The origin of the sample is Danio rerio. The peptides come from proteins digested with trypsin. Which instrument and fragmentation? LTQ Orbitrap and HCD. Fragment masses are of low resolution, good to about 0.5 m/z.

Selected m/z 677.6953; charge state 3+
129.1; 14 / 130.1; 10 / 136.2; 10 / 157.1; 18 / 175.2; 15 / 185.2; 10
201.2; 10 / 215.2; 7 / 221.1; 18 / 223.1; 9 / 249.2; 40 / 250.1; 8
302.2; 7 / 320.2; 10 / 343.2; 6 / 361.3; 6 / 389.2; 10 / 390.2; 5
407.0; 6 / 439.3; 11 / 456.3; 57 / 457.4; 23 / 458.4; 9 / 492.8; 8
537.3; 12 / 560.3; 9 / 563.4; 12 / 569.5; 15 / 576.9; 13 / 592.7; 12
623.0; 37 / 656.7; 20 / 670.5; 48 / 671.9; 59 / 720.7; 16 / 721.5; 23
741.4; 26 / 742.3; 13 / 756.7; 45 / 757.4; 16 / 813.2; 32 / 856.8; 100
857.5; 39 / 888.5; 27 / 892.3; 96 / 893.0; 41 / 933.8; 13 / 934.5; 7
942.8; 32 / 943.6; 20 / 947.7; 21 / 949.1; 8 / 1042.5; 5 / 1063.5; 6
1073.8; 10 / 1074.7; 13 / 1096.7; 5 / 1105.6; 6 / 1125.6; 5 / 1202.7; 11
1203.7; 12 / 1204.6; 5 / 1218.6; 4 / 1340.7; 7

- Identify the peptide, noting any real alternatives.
  * M(+15.99)TASLATHEK(+57.02)FATIPALR	85%
* anything else	15%

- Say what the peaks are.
  y1-H2O+ = 157.1 | y1+ = 175.2 | a2+ = 221.1 | b2+ = 249.2 | b3-H2O+ = 302.2 | b3+ = 320.2 | b4-H2O+ = 389.2 | b4+ = 407.0 | y4-NH3+ = 439.3 | y4+ = 456.3 | y4+ 13C = 457.4 | y9++ = 537.3 | b10-H2O++ or a6+ = 563.4 | y5+ = 569.5 | y6+ or y11++ = 670.5 | precursor-H2O+++ = 671.9 | y7+ = 741.4 | y7+ 13C = 742.3 | y13++ = 756.7 | y14++ = 813.2 | y15++ = 856.8 | y8+ = 888.5 | y16++ = 892.3 | y17++ = 942.8 | y9+ = 1073.8 | b10-H2O+ = 1125.6 | y10+ = 1202.7